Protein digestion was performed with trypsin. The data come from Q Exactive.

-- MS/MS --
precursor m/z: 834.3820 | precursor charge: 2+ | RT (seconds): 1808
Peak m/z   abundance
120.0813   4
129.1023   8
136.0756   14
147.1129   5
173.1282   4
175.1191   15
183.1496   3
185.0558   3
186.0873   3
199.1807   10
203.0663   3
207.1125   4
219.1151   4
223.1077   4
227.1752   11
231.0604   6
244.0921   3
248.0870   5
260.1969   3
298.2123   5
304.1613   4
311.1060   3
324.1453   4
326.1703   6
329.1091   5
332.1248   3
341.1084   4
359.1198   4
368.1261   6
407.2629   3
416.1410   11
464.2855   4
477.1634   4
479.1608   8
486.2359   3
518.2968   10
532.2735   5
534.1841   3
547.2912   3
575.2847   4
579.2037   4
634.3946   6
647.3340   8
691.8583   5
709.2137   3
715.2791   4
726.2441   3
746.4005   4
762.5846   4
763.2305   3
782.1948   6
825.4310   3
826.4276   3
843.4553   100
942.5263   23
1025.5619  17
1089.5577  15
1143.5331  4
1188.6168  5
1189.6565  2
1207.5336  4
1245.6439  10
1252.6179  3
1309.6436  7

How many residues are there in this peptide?
Residues: 14.

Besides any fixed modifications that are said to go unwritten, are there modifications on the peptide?
Yes. Modification(s): oxidation on M6.

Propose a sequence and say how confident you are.
DDQGYM(+15.99)VPVETIER
Confidence in the match: very strong, 99%

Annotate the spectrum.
[(136.0756, "imm. Y"), (175.1191, "y1"), (186.0873, "QG internal"), (203.0663, "a2"), (231.0604, "b2"), (244.0921, "DQ internal"), (304.1613, "y2"), (311.1060, "YM(+15.99) internal"), (326.1703, "PVE internal"), (341.1084, "b3-H2O"), (359.1198, "b3"), (368.1261, "GYM(+15.99) internal"), (416.1410, "b4"), (518.2968, "y4"), (579.2037, "b5"), (647.3340, "y5"), (709.2137, "b6-NH3"), (726.2441, "b6"), (746.4005, "y6"), (826.4276, "y7-NH3"), (843.4553, "y7"), (942.5263, "y8"), (1025.5619, "y9-CH4SO"), (1089.5577, "y9"), (1188.6168, "y10-CH4SO"), (1245.6439, "y11-CH4SO"), (1252.6179, "y10"), (1309.6436, "y11")]

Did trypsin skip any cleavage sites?
Zero.